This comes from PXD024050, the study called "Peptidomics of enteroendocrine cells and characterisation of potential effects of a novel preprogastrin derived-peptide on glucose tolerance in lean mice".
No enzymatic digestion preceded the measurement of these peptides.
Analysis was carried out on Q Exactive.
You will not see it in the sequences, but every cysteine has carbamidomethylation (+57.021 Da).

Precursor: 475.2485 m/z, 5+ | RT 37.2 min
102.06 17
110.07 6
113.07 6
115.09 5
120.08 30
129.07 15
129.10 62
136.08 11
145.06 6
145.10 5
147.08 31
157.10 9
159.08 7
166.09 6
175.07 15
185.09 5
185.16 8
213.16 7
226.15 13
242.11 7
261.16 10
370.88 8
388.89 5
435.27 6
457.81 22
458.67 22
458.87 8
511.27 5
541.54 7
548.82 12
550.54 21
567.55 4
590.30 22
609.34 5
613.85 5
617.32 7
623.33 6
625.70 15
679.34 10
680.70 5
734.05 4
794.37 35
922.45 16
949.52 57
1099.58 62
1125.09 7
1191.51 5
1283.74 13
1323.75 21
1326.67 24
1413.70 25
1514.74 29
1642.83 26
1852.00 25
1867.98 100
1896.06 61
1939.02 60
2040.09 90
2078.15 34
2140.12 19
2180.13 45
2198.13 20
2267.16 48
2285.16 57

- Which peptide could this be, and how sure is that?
  1. SSGTTAPKKTSFGSLKDEDRIF 0.99

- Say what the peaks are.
  1867.98 y16; 2040.09 y18; 1099.58 y20^2; 1939.02 y17; 2285.16 y21; 2267.16 y21-H2O; 2180.13 y20-H2O; 794.37 y6; 147.08 a2; 120.08 immonium F; 1514.74 y13; 1642.83 y14; 1413.70 y12; 1326.67 y11; 590.30 y10^2; 2198.13 y20; 102.06 immonium E; 922.45 y7; 175.07 b2; 226.15 int. PK; 679.34 y5; 159.08 int. GT; 623.33 y16^3; 435.27 y3; 145.06 int. SG; 166.09 y1; 680.70 y18^3

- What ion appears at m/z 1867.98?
  At m/z 1867.98 the ion is y16, which denotes the last 16 residues (PKKTSFGSLKDEDRIF), charge 1+.

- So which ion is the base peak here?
  m/z 1867.98: y16, the last 16 residues (PKKTSFGSLKDEDRIF), charge 1+.

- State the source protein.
  NADH dehydrogenase [ubiquinone] flavoprotein 1, mitochondrial (Ndufv1, Q91YT0), residues 21 to 42.